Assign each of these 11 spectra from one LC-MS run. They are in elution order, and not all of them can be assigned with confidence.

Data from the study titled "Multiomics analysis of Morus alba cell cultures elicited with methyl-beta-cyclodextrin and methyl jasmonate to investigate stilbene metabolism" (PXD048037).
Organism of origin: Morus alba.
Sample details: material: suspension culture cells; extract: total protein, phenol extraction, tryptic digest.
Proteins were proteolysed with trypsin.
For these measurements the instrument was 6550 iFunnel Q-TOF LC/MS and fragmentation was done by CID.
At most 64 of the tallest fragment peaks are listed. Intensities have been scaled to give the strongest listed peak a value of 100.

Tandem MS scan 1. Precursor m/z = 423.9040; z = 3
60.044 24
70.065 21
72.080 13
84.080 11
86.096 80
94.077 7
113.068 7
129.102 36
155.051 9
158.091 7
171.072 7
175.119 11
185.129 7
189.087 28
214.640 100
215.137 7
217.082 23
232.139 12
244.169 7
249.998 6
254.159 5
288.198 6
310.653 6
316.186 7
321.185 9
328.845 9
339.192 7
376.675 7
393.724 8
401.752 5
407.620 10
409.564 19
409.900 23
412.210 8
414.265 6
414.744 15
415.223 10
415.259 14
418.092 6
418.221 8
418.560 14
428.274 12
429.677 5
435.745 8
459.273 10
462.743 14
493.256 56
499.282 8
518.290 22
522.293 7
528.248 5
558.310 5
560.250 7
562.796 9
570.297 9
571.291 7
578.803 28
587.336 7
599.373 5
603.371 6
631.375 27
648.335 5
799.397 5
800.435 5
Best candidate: IK(carb)DVVEDPRR, probability 0.90
Source protein: dihydrolipoyllysine-residue succinyltransferase (L484_011938, W9R4B7)
Assignments:
60.044 24 unknown
70.065 21 imm. P
72.080 13 imm. V
84.080 11 unknown
86.096 80 imm. L/I
94.077 7 unknown
113.068 7 unknown
129.102 36 unknown
155.051 9 unknown
158.091 7 y1-NH3
171.072 7 unknown
175.119 11 y1
185.129 7 unknown
189.087 28 unknown
214.640 100 y3^2
215.137 7 unknown
217.082 23 unknown
232.139 12 unknown
244.169 7 unknown
249.998 6 unknown
254.159 5 int. PR
288.198 6 unknown
310.653 6 unknown
316.186 7 unknown
321.185 9 unknown
328.845 9 unknown
339.192 7 unknown
376.675 7 unknown
393.724 8 unknown
401.752 5 unknown
407.620 10 unknown
409.564 19 unknown
409.900 23 unknown
412.210 8 unknown
414.265 6 unknown
414.744 15 unknown
415.223 10 unknown
415.259 14 unknown
418.092 6 unknown
418.221 8 precursor-NH3^3
418.560 14 unknown
428.274 12 y3
429.677 5 unknown
435.745 8 y7^2
459.273 10 unknown
462.743 14 unknown
493.256 56 y8^2
499.282 8 b4
518.290 22 unknown
522.293 7 unknown
528.248 5 unknown
558.310 5 unknown
560.250 7 unknown
562.796 9 unknown
570.297 9 y9-NH3^2
571.291 7 unknown
578.803 28 y9^2
587.336 7 unknown
599.373 5 unknown
603.371 6 unknown
631.375 27 unknown
648.335 5 unknown
799.397 5 unknown
800.435 5 unknown

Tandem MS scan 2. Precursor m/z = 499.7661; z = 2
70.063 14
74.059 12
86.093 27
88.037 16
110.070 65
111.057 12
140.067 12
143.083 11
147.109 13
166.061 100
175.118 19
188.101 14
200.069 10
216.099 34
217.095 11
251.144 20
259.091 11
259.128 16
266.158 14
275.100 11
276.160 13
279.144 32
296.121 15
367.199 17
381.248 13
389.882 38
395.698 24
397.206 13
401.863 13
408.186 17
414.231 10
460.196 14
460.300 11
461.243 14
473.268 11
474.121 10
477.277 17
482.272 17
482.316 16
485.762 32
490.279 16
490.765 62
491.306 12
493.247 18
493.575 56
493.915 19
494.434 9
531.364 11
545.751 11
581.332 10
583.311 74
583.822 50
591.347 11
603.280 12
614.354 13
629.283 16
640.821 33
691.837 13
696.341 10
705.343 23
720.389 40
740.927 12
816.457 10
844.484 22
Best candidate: (fo)-HIETTITR, probability 0.85
Assignments:
70.063 14 unknown
74.059 12 imm. T
86.093 27 unknown
88.037 16 unknown
110.070 65 imm. H
111.057 12 unknown
140.067 12 unknown
143.083 11 unknown
147.109 13 unknown
166.061 100 b1
175.118 19 y1
188.101 14 unknown
200.069 10 unknown
216.099 34 unknown
217.095 11 unknown
251.144 20 unknown
259.091 11 unknown
259.128 16 unknown
266.158 14 unknown
275.100 11 unknown
276.160 13 unknown
279.144 32 b2
296.121 15 unknown
367.199 17 unknown
381.248 13 unknown
389.882 38 unknown
395.698 24 unknown
397.206 13 unknown
401.863 13 unknown
408.186 17 b3
414.231 10 unknown
460.196 14 unknown
460.300 11 unknown
461.243 14 unknown
473.268 11 y4-NH3
474.121 10 unknown
477.277 17 unknown
482.272 17 unknown
482.316 16 unknown
485.762 32 unknown
490.279 16 unknown
490.765 62 precursor-H2O^2
491.306 12 unknown
493.247 18 unknown
493.575 56 unknown
493.915 19 unknown
494.434 9 unknown
531.364 11 unknown
545.751 11 unknown
581.332 10 unknown
583.311 74 unknown
583.822 50 unknown
591.347 11 y5
603.280 12 unknown
614.354 13 unknown
629.283 16 unknown
640.821 33 unknown
691.837 13 unknown
696.341 10 unknown
705.343 23 unknown
720.389 40 y6
740.927 12 unknown
816.457 10 unknown
844.484 22 unknown

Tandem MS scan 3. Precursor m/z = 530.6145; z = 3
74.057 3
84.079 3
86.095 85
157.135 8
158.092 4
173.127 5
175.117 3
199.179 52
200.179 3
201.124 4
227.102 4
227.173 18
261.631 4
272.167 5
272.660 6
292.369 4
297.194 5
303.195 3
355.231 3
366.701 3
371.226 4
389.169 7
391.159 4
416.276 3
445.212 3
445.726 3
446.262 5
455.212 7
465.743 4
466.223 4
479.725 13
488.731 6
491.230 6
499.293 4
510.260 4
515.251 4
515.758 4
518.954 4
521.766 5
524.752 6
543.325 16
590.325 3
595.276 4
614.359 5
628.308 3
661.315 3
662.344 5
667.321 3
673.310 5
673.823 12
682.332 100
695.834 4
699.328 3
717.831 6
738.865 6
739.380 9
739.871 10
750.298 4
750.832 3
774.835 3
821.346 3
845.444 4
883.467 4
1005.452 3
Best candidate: IIGATNPAESAPGTIR with a sodium ion in place of a proton (+21.982 Da); the site is not settled, probability 0.40
Assignments:
74.057 3 unknown
84.079 3 unknown
86.095 85 imm. L/I
157.135 8 unknown
158.092 4 y1-NH3
173.127 5 unknown
175.117 3 y1
199.179 52 a2
200.179 3 unknown
201.124 4 unknown
227.102 4 unknown
227.173 18 b2
261.631 4 unknown
272.167 5 y5^2
272.660 6 unknown
292.369 4 unknown
297.194 5 unknown
303.195 3 unknown
355.231 3 b4
366.701 3 unknown
371.226 4 unknown
389.169 7 unknown
391.159 4 unknown
416.276 3 unknown
445.212 3 unknown
445.726 3 unknown
446.262 5 y4
455.212 7 unknown
465.743 4 unknown
466.223 4 unknown
479.725 13 unknown
488.731 6 unknown
491.230 6 unknown
499.293 4 unknown
510.260 4 unknown
515.251 4 unknown
515.758 4 unknown
518.954 4 unknown
521.766 5 unknown
524.752 6 unknown
543.325 16 y5
590.325 3 unknown
595.276 4 unknown
614.359 5 y6
628.308 3 unknown
661.315 3 unknown
662.344 5 unknown
667.321 3 unknown
673.310 5 y14-H2O^2
673.823 12 y14-NH3^2
682.332 100 y14^2
695.834 4 unknown
699.328 3 unknown
717.831 6 unknown
738.865 6 y15^2
739.380 9 unknown
739.871 10 unknown
750.298 4 unknown
750.832 3 unknown
774.835 3 unknown
821.346 3 unknown
845.444 4 unknown
883.467 4 unknown
1005.452 3 unknown

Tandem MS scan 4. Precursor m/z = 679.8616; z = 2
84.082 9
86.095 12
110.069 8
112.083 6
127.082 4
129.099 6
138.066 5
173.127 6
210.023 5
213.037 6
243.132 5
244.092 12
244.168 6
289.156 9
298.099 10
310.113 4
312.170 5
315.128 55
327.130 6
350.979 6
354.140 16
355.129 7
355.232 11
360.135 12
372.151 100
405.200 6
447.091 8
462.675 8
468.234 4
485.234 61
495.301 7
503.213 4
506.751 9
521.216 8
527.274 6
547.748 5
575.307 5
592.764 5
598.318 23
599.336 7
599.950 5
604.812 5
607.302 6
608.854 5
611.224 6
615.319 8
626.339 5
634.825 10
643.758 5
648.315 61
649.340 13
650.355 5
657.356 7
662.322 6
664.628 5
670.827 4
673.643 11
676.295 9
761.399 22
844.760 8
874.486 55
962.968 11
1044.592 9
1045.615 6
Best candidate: (fo)-TNAGILLPESSTK, probability 0.90
Source protein: Protein groES (L484_010016, W9QG08)
Assignments:
84.082 9 imm. K-NH3
86.095 12 imm. L/I
110.069 8 unknown
112.083 6 unknown
127.082 4 unknown
129.099 6 unknown
138.066 5 unknown
173.127 6 unknown
210.023 5 unknown
213.037 6 unknown
243.132 5 unknown
244.092 12 b2
244.168 6 unknown
289.156 9 unknown
298.099 10 b3-NH3
310.113 4 unknown
312.170 5 unknown
315.128 55 b3
327.130 6 unknown
350.979 6 unknown
354.140 16 b4-H2O
355.129 7 unknown
355.232 11 int. AGIL
360.135 12 unknown
372.151 100 b4
405.200 6 y4-NH3
447.091 8 unknown
462.675 8 unknown
468.234 4 unknown
485.234 61 b5
495.301 7 unknown
503.213 4 unknown
506.751 9 unknown
521.216 8 unknown
527.274 6 unknown
547.748 5 unknown
575.307 5 unknown
592.764 5 unknown
598.318 23 b6
599.336 7 unknown
599.950 5 unknown
604.812 5 unknown
607.302 6 unknown
608.854 5 unknown
611.224 6 unknown
615.319 8 unknown
626.339 5 unknown
634.825 10 unknown
643.758 5 unknown
648.315 61 y6
649.340 13 unknown
650.355 5 unknown
657.356 7 unknown
662.322 6 unknown
664.628 5 unknown
670.827 4 unknown
673.643 11 unknown
676.295 9 unknown
761.399 22 y7
844.760 8 unknown
874.486 55 y8
962.968 11 unknown
1044.592 9 y10
1045.615 6 unknown

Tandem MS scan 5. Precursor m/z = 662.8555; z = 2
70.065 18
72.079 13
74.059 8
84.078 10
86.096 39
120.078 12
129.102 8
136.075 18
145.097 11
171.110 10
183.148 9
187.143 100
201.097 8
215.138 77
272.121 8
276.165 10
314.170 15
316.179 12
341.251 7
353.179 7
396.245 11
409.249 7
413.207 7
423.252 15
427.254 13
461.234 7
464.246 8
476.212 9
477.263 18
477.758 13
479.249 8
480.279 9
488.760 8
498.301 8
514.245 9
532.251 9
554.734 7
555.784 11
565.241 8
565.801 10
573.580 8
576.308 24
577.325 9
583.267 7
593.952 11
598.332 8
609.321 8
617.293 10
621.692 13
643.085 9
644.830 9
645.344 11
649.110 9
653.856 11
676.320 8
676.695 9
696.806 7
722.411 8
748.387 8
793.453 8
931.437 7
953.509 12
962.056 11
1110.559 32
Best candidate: TITTDALDALYK, probability 0.55
Assignments:
70.065 18 unknown
72.079 13 unknown
74.059 8 a1
84.078 10 unknown
86.096 39 imm. L/I
120.078 12 unknown
129.102 8 y1-H2O
136.075 18 imm. Y
145.097 11 unknown
171.110 10 unknown
183.148 9 unknown
187.143 100 a2
201.097 8 unknown
215.138 77 b2
272.121 8 unknown
276.165 10 unknown
314.170 15 unknown
316.179 12 b3
341.251 7 unknown
353.179 7 unknown
396.245 11 unknown
409.249 7 unknown
413.207 7 unknown
423.252 15 y3
427.254 13 unknown
461.234 7 unknown
464.246 8 unknown
476.212 9 unknown
477.263 18 y4-NH3
477.758 13 unknown
479.249 8 unknown
480.279 9 unknown
488.760 8 unknown
498.301 8 unknown
514.245 9 b5-H2O
532.251 9 b5
554.734 7 unknown
555.784 11 y10^2
565.241 8 unknown
565.801 10 unknown
573.580 8 unknown
576.308 24 unknown
577.325 9 unknown
583.267 7 unknown
593.952 11 unknown
598.332 8 unknown
609.321 8 y5
617.293 10 unknown
621.692 13 unknown
643.085 9 unknown
644.830 9 unknown
645.344 11 unknown
649.110 9 unknown
653.856 11 precursor-H2O^2
676.320 8 unknown
676.695 9 unknown
696.806 7 unknown
722.411 8 y6
748.387 8 unknown
793.453 8 y7
931.437 7 unknown
953.509 12 unknown
962.056 11 unknown
1110.559 32 y10

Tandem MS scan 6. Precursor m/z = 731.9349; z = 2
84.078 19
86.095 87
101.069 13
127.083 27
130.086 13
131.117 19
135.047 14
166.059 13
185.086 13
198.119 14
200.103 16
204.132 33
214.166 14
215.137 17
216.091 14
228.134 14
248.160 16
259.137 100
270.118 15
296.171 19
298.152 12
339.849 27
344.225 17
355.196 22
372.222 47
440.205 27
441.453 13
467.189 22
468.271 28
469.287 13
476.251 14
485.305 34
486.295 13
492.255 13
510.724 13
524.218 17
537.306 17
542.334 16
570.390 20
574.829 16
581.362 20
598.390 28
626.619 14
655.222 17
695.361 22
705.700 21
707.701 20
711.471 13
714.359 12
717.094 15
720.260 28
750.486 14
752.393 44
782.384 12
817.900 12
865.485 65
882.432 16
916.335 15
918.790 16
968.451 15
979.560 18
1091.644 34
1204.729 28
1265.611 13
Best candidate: SK(carb)ILIIGGTGYIGK, probability 0.85; else (carb)-SKILIIGGTGYIGK, probability 0.05
Positional isomers that this scan does not fully resolve.
Assignments under the best match:
84.078 19 unknown
86.095 87 imm. L/I
101.069 13 unknown
127.083 27 unknown
130.086 13 y1-NH3
131.117 19 unknown
135.047 14 unknown
166.059 13 unknown
185.086 13 unknown
198.119 14 unknown
200.103 16 unknown
204.132 33 y2
214.166 14 unknown
215.137 17 unknown
216.091 14 unknown
228.134 14 int. IGG
248.160 16 unknown
259.137 100 b2
270.118 15 unknown
296.171 19 unknown
298.152 12 unknown
339.849 27 unknown
344.225 17 a3
355.196 22 b3-NH3
372.222 47 b3
440.205 27 unknown
441.453 13 unknown
467.189 22 unknown
468.271 28 unknown
469.287 13 unknown
476.251 14 unknown
485.305 34 b4
486.295 13 unknown
492.255 13 unknown
510.724 13 unknown
524.218 17 unknown
537.306 17 y5
542.334 16 unknown
570.390 20 unknown
574.829 16 unknown
581.362 20 b5-NH3
598.390 28 b5
626.619 14 unknown
655.222 17 unknown
695.361 22 y7
705.700 21 unknown
707.701 20 unknown
711.471 13 b6
714.359 12 unknown
717.094 15 unknown
720.260 28 unknown
750.486 14 b7-H2O
752.393 44 y8
782.384 12 unknown
817.900 12 unknown
865.485 65 y9
882.432 16 unknown
916.335 15 unknown
918.790 16 unknown
968.451 15 unknown
979.560 18 unknown
1091.644 34 y11
1204.729 28 y12
1265.611 13 unknown

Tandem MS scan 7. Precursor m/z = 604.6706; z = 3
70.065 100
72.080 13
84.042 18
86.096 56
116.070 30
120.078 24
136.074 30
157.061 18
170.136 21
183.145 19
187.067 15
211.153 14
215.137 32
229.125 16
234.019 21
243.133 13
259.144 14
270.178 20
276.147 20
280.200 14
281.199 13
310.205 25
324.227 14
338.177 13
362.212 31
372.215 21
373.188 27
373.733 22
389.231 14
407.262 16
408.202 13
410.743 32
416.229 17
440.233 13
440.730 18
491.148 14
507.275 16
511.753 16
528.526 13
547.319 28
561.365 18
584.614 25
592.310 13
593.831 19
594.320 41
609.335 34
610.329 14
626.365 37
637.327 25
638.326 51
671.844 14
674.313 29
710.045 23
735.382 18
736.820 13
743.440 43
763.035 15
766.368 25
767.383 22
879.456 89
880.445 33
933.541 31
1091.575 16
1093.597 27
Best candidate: VGLK(carb)GQPPIIEGELYR, probability 0.50; else (carb)-VGLKGQPPIIEGELYR, probability 0.20
Positional isomers that this scan does not fully resolve.
Assignments under the best match:
70.065 100 imm. P
72.080 13 imm. V
84.042 18 unknown
86.096 56 imm. L/I
116.070 30 unknown
120.078 24 unknown
136.074 30 imm. Y
157.061 18 unknown
170.136 21 unknown
183.145 19 unknown
187.067 15 unknown
211.153 14 unknown
215.137 32 unknown
229.125 16 unknown
234.019 21 unknown
243.133 13 unknown
259.144 14 unknown
270.178 20 b3
276.147 20 unknown
280.200 14 unknown
281.199 13 unknown
310.205 25 unknown
324.227 14 int. PII
338.177 13 y2
362.212 31 b7^2
372.215 21 unknown
373.188 27 unknown
373.733 22 unknown
389.231 14 unknown
407.262 16 unknown
408.202 13 unknown
410.743 32 b8^2
416.229 17 unknown
440.233 13 y7^2
440.730 18 unknown
491.148 14 unknown
507.275 16 unknown
511.753 16 unknown
528.526 13 unknown
547.319 28 unknown
561.365 18 unknown
584.614 25 unknown
592.310 13 unknown
593.831 19 y10^2
594.320 41 unknown
609.335 34 b6-NH3
610.329 14 unknown
626.365 37 b6
637.327 25 y5
638.326 51 unknown
671.844 14 unknown
674.313 29 unknown
710.045 23 unknown
735.382 18 unknown
736.820 13 unknown
743.440 43 unknown
763.035 15 unknown
766.368 25 y6
767.383 22 unknown
879.456 89 y7
880.445 33 unknown
933.541 31 b9
1091.575 16 unknown
1093.597 27 unknown

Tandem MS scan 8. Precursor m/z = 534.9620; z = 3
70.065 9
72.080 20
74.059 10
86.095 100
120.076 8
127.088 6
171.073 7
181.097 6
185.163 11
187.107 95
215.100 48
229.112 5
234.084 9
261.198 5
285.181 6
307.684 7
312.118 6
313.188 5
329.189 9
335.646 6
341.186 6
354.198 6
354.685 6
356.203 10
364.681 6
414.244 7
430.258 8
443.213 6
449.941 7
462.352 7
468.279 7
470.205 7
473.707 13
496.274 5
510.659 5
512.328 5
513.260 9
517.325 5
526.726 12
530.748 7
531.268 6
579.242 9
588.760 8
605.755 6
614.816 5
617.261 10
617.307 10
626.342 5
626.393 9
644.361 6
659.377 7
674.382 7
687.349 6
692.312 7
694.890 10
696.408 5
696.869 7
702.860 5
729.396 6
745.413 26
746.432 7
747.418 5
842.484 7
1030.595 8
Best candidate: DVASSITAIANEKLK(carb), probability 0.25
Assignments:
70.065 9 unknown
72.080 20 imm. V
74.059 10 imm. T
86.095 100 imm. L/I
120.076 8 unknown
127.088 6 unknown
171.073 7 unknown
181.097 6 unknown
185.163 11 unknown
187.107 95 a2
215.100 48 b2
229.112 5 unknown
234.084 9 unknown
261.198 5 unknown
285.181 6 unknown
307.684 7 unknown
312.118 6 unknown
313.188 5 unknown
329.189 9 unknown
335.646 6 unknown
341.186 6 unknown
354.198 6 unknown
354.685 6 unknown
356.203 10 unknown
364.681 6 unknown
414.244 7 unknown
430.258 8 unknown
443.213 6 unknown
449.941 7 unknown
462.352 7 unknown
468.279 7 unknown
470.205 7 unknown
473.707 13 unknown
496.274 5 unknown
510.659 5 unknown
512.328 5 unknown
513.260 9 unknown
517.325 5 unknown
526.726 12 unknown
530.748 7 unknown
531.268 6 unknown
579.242 9 unknown
588.760 8 unknown
605.755 6 unknown
614.816 5 unknown
617.261 10 unknown
617.307 10 unknown
626.342 5 unknown
626.393 9 unknown
644.361 6 unknown
659.377 7 y12^2
674.382 7 y5
687.349 6 unknown
692.312 7 unknown
694.890 10 y13^2
696.408 5 unknown
696.869 7 unknown
702.860 5 unknown
729.396 6 unknown
745.413 26 y6
746.432 7 unknown
747.418 5 unknown
842.484 7 unknown
1030.595 8 y9

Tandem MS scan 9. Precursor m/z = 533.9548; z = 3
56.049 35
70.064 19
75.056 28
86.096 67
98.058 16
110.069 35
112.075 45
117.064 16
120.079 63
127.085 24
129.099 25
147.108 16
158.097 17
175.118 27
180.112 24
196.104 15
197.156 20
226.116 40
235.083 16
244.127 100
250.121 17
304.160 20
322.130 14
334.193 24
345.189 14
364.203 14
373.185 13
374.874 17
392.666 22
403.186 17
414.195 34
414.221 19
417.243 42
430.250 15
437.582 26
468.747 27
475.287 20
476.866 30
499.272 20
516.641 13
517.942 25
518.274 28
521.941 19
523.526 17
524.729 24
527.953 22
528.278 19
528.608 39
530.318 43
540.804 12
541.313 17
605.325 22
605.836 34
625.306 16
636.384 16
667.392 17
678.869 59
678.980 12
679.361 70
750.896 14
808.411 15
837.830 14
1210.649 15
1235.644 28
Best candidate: (fo)-SKFESLVNHLIER, probability 0.45; else S(fo)KFESLVNHLIER, probability 0.25; else SK(fo)FESLVNHLIER, probability 0.20
Positional isomers that this scan does not fully resolve.
Source protein: Heat shock 70 kDa protein, mitochondrial (L484_014800, W9SKK5)
Assignments under the best match:
56.049 35 unknown
70.064 19 unknown
75.056 28 unknown
86.096 67 imm. L/I
98.058 16 unknown
110.069 35 imm. H
112.075 45 unknown
117.064 16 unknown
120.079 63 imm. F
127.085 24 unknown
129.099 25 unknown
147.108 16 unknown
158.097 17 unknown
175.118 27 y1
180.112 24 unknown
196.104 15 b3^2
197.156 20 unknown
226.116 40 b2-H2O
235.083 16 unknown
244.127 100 b2
250.121 17 unknown
304.160 20 y2
322.130 14 unknown
334.193 24 y5^2
345.189 14 unknown
364.203 14 unknown
373.185 13 b3-H2O
374.874 17 unknown
392.666 22 unknown
403.186 17 unknown
414.195 34 unknown
414.221 19 unknown
417.243 42 y3
430.250 15 unknown
437.582 26 unknown
468.747 27 unknown
475.287 20 unknown
476.866 30 unknown
499.272 20 unknown
516.641 13 unknown
517.942 25 unknown
518.274 28 unknown
521.941 19 unknown
523.526 17 unknown
524.729 24 unknown
527.953 22 precursor-H2O^3
528.278 19 precursor-NH3^3
528.608 39 unknown
530.318 43 y4
540.804 12 y9^2
541.313 17 unknown
605.325 22 y10^2
605.836 34 unknown
625.306 16 unknown
636.384 16 unknown
667.392 17 y5
678.869 59 y11^2
678.980 12 unknown
679.361 70 unknown
750.896 14 unknown
808.411 15 unknown
837.830 14 unknown
1210.649 15 unknown
1235.644 28 unknown

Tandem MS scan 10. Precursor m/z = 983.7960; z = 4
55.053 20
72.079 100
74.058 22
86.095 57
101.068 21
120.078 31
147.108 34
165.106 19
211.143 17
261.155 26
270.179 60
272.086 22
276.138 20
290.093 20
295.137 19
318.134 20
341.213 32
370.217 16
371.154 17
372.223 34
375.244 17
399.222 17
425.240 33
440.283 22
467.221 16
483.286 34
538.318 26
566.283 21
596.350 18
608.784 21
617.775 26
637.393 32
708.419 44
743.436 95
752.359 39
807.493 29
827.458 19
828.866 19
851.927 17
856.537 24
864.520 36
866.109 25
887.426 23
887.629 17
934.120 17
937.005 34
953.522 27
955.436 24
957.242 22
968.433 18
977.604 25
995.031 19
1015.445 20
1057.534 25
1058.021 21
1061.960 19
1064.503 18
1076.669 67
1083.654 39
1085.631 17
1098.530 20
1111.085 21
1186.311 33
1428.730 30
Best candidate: VGLVAPIDVIVPPGNTGLDPSQTSFFQVLNIPTK(carb)INK, probability 0.30; else VGLVAPIDVIVPPGNTGLDPSQTSFFQVLNIPTKINK(carb), probability 0.10
Positional isomers that this scan does not fully resolve.
Assignments under the best match:
55.053 20 unknown
72.079 100 imm. V
74.058 22 unknown
86.095 57 imm. L/I
101.068 21 unknown
120.078 31 imm. F
147.108 34 unknown
165.106 19 unknown
211.143 17 unknown
261.155 26 y2
270.179 60 b3
272.086 22 unknown
276.138 20 unknown
290.093 20 unknown
295.137 19 unknown
318.134 20 unknown
341.213 32 unknown
370.217 16 unknown
371.154 17 unknown
372.223 34 y6^2
375.244 17 unknown
399.222 17 unknown
425.240 33 int. PIDV
440.283 22 b5
467.221 16 int. PPGNT
483.286 34 unknown
538.318 26 unknown
566.283 21 unknown
596.350 18 unknown
608.784 21 unknown
617.775 26 unknown
637.393 32 int. PIDVIV
708.419 44 unknown
743.436 95 y6
752.359 39 unknown
807.493 29 unknown
827.458 19 unknown
828.866 19 unknown
851.927 17 unknown
856.537 24 y7
864.520 36 b9
866.109 25 unknown
887.426 23 unknown
887.629 17 unknown
934.120 17 unknown
937.005 34 unknown
953.522 27 unknown
955.436 24 unknown
957.242 22 unknown
968.433 18 unknown
977.604 25 b10
995.031 19 unknown
1015.445 20 unknown
1057.534 25 unknown
1058.021 21 unknown
1061.960 19 unknown
1064.503 18 unknown
1076.669 67 b11
1083.654 39 y9
1085.631 17 unknown
1098.530 20 unknown
1111.085 21 unknown
1186.311 33 unknown
1428.730 30 y26^2

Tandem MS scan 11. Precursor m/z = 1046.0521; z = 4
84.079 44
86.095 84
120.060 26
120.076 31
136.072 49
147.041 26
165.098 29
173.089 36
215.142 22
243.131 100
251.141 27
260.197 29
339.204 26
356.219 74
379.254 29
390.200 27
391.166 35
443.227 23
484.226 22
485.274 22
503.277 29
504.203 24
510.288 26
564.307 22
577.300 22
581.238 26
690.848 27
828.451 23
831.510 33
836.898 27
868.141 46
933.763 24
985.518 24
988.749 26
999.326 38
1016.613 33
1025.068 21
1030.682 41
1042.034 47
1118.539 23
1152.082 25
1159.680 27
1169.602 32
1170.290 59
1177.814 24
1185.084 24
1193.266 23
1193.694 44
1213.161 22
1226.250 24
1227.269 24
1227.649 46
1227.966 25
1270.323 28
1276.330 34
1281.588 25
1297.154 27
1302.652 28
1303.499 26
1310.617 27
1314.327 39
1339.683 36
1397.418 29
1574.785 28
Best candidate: ELLFTAPGALQYLSGVILFEETLYQSTAAGKPFVEVLK, carrying a calcium ion in place of two protons (+37.947 Da) at an undetermined site, probability 0.40
Assignments:
84.079 44 unknown
86.095 84 imm. L/I
120.060 26 unknown
120.076 31 unknown
136.072 49 unknown
147.041 26 unknown
165.098 29 unknown
173.089 36 unknown
215.142 22 a2
243.131 100 b2
251.141 27 unknown
260.197 29 y2
339.204 26 int. PGAL
356.219 74 b3
379.254 29 unknown
390.200 27 unknown
391.166 35 unknown
443.227 23 unknown
484.226 22 unknown
485.274 22 b4-H2O
503.277 29 b4
504.203 24 unknown
510.288 26 unknown
564.307 22 unknown
577.300 22 unknown
581.238 26 unknown
690.848 27 unknown
828.451 23 unknown
831.510 33 y7
836.898 27 unknown
868.141 46 unknown
933.763 24 unknown
985.518 24 y36^4
988.749 26 unknown
999.326 38 unknown
1016.613 33 y9
1025.068 21 unknown
1030.682 41 unknown
1042.034 47 unknown
1118.539 23 unknown
1152.082 25 unknown
1159.680 27 unknown
1169.602 32 y32^3
1170.290 59 unknown
1177.814 24 unknown
1185.084 24 unknown
1193.266 23 y33^3
1193.694 44 unknown
1213.161 22 unknown
1226.250 24 unknown
1227.269 24 unknown
1227.649 46 unknown
1227.966 25 unknown
1270.323 28 unknown
1276.330 34 unknown
1281.588 25 unknown
1297.154 27 unknown
1302.652 28 unknown
1303.499 26 unknown
1310.617 27 unknown
1314.327 39 unknown
1339.683 36 unknown
1397.418 29 unknown
1574.785 28 unknown